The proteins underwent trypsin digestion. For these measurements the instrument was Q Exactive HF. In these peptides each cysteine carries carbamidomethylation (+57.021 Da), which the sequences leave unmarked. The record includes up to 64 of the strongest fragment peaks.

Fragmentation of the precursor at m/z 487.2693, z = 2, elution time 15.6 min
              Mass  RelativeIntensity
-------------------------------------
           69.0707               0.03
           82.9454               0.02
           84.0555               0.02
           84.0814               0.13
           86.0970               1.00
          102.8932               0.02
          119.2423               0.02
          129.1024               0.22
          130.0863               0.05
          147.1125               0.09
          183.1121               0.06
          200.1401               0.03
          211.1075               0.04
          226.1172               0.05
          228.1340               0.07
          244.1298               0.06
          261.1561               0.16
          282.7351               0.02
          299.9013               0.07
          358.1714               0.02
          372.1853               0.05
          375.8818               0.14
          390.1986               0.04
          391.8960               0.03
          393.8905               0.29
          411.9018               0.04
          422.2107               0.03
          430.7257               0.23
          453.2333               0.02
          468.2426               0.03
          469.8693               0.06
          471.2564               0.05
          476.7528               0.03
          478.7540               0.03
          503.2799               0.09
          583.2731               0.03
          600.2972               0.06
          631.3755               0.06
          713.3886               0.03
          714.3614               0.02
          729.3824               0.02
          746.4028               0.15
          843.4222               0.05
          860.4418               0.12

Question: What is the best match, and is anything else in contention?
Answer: INDKLENK (near certain)

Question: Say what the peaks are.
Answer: {"y1": 147.11, "y2": 261.16, "y3": 390.20, "y4": 503.28, "y5": 631.38, "y6": 746.40, "y7": 860.44, "y7^2": 430.73, "b2": 228.13, "b4": 471.26, "b6": 713.39, "y1-H2O": 129.10, "y1-NH3": 130.09, "y2-NH3": 244.13, "y3-H2O": 372.19, "y6-NH3": 729.38, "y7-NH3": 843.42, "y7-NH3^2": 422.21, "b2-NH3": 211.11, "a2": 200.14, "precursor-NH3^2": 478.75, "int. NDK": 358.17, "immonium K-NH3": 84.08, "immonium L/I": 86.10}

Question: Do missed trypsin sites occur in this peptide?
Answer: Cleavage was missed after K4, for a total of 1.

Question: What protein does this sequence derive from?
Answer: Non-homologous end joining protein Ku (ku, A0ABN3Z7J4), residues 221 to 228.

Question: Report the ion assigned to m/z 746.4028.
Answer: The peak at m/z 746.4028 belongs to y6, i.e. the last 6 residues (DKLENK), charge 1+.

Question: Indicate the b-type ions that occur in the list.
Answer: b2, b4 and b6.